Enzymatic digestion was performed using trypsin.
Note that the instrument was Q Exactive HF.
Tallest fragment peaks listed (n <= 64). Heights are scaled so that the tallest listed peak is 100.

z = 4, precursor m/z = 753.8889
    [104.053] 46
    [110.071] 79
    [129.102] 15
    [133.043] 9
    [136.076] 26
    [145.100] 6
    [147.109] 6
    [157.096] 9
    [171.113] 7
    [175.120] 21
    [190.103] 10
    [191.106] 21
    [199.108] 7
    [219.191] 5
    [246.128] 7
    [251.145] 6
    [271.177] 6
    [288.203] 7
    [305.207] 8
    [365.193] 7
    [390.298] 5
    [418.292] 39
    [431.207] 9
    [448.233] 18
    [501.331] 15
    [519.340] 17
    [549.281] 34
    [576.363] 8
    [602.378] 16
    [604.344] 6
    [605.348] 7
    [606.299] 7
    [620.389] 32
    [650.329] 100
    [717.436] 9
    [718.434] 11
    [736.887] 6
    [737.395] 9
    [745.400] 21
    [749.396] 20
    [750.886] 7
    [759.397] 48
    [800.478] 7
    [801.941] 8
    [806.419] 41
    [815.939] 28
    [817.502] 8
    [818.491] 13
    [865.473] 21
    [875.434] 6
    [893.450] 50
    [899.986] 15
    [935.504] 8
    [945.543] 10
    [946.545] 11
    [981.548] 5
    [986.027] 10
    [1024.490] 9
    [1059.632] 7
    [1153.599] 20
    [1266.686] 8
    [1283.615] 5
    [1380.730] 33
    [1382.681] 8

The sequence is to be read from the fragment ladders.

The 4+ precursor at m/z 753.8889 corresponds to a neutral mass of 3011.526 Da.

The y ions, taken from the C-terminus, build up from water plus a proton (19.018):
y1 175.120: +156.102 = R
y2 288.203: +113.083 = L/I
y3 448.233: +160.030 = C(+57.02)
y4 549.281: +101.048 = T
y5 650.329: +101.048 = T
y6 749.396: +99.067 = V
y7 806.419: +57.023 = G
y8 893.450: +87.031 = S
y9 1024.490: +131.040 = M
y 1283.615: +259.125 = an unresolved gap
y 1382.681: +99.066 = V
From the final y ion to the full peptide (MH+): 1629.85 = an unresolved gap

b ladder (N-terminus first), start = proton (1.007):
b1 418.292: +417.285 = L/I with the terminal +304.21
b2 519.340: +101.048 = T
b3 620.389: +101.049 = T
b5 818.491: +198.102 = a gap consistent with P + T
b6 981.548: +163.057 = Y
b8 1153.599: +172.051 = a gap consistent with D + G
b9 1266.686: +113.087 = L/I
b10 1380.730: +114.044 = N

Across the two ladders, b 1380.730 to the complement of y 1382.681: 250.13 = a gap consistent with H + L/I

From these steps alone: [iTRAQ8plex]-LTT(198.102 Da)Y(172.051 Da)LN(250.13 Da)V(259.125 Da)MSGVTTC[Carbamidomethyl]LR. Read L as L or I.

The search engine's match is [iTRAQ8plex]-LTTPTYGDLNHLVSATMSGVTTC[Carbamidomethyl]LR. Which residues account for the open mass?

Gap 198.102 -> PT (198.100)
Gap 172.051 -> GD (172.048)
Gap 250.13 -> HL (250.143)
Gap 259.125 -> SAT (259.117)
Calculated mass 3011.536 Da; observed 3011.526 Da.

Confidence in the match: 0.99
Fragment matches: 104.053 imm(M); 110.071 imm(H); 129.102 internal GV-CO; 133.043 imm(C(cam)); 136.076 imm(Y); 157.096 internal GV; 171.113 internal TP-CO; 175.120 y1; 199.108 internal TP; 271.177 y2-NH3; 288.203 y2; 365.193 internal LNH; 390.298 a1; 418.292 b1; 431.207 y3-NH3; 448.233 y3; 501.331 b2-H2O; 519.340 b2; 549.281 y4; 602.378 b3-H2O; 620.389 b3; 650.329 y5; 749.396 y6; 750.886 b11-NH3^2+; 759.397 b11^2+; 800.478 b5-H2O; 806.419 y7; 815.939 b12^2+; 818.491 b5; 865.473 b13^2+; 875.434 y8-H2O; 893.450 y8; 899.986 b14-H2O^2+; 935.504 b15-H2O^2+; 981.548 b6; 986.027 b16-H2O^2+; 1024.490 y9; 1153.599 b8; 1266.686 b9; 1283.615 y12; 1380.730 b10; 1382.681 y13